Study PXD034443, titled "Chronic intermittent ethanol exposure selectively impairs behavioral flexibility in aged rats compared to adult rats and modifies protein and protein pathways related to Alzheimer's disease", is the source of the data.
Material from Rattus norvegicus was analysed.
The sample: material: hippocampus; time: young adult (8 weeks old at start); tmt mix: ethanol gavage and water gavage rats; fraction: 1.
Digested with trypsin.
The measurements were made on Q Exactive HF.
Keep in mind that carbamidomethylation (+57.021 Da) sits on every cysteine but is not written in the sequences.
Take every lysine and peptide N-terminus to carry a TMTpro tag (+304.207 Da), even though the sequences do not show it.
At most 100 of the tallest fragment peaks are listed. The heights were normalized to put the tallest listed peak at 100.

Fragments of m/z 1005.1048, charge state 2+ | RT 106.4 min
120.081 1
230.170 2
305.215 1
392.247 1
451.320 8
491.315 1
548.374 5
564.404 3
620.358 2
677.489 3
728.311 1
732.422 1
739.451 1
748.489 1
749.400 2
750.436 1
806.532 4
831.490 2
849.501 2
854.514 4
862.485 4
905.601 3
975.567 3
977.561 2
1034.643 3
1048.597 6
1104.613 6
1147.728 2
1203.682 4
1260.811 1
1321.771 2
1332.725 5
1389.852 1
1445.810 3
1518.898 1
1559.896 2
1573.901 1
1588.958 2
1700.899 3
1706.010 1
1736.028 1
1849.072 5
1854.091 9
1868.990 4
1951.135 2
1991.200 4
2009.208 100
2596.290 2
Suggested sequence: SVEELLEVELLK
Chance of being right: 99%
PTMs: only the fixed ones | Molecular formula: C79[13C]14H159N15[15N]4O28 | Precursor mass error: -0.1 ppm | Share of listed intensity explained: 70% | Protein's organism: Rattus norvegicus | Residues whose order the peaks leave open: none
Peak annotations:
2009.208 precursor
451.320 y1
1104.613 b7
1332.725 b9
862.485 b5
1203.682 b8
806.532 y4
1445.810 b10
564.404 y2
677.489 y3
905.601 y5
1034.643 y6
975.567 b6
1147.728 y7
749.400 b4
620.358 b3
392.247 b1
305.215 tag ion
1260.811 y8
491.315 b2
1518.898 y10
1389.852 y9